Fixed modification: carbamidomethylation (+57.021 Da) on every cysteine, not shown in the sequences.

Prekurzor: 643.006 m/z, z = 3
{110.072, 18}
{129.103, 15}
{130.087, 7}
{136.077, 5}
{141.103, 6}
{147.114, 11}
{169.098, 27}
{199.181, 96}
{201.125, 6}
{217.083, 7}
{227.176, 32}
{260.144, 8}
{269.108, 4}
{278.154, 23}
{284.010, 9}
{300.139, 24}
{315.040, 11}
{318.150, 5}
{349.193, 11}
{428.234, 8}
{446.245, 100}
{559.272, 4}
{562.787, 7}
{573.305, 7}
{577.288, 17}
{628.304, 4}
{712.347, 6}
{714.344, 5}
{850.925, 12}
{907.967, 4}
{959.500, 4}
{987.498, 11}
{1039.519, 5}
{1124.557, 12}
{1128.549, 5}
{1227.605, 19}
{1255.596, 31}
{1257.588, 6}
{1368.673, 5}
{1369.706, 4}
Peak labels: imm. H 110.072, y1-H2O 129.103, y1-NH3 130.087, int PA-CO 141.103, y1 147.114, int PA 169.098, a2 199.181, int LS 201.125, int SE 217.083, b2 227.176, y2-H2O 260.144, int HM 269.108, y2 278.154, int MPA 300.139, int MSV 318.150, y3 349.193, y4-H2O 428.234, y4 446.245, y5 577.288, y6 714.344, y15^2+ 850.925, y10 1128.549, y12-NH3 1368.673
Leading candidate: ILSEVTRPMSVHMPAMK
How sure: near certain
Modifications: none
Molecular formula: C83H143N23O23S3
Calculated mass: 1925.9889 Da
Bond coverage: 8 of 16
Protein's organism: Homo sapiens
Observed mass: 1925.996 Da
Stretches of unproven order: S3-R7, P8-V11

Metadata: The sample was taken from Homo sapiens. The digesting enzyme was trypsin. Fragmented by HCD.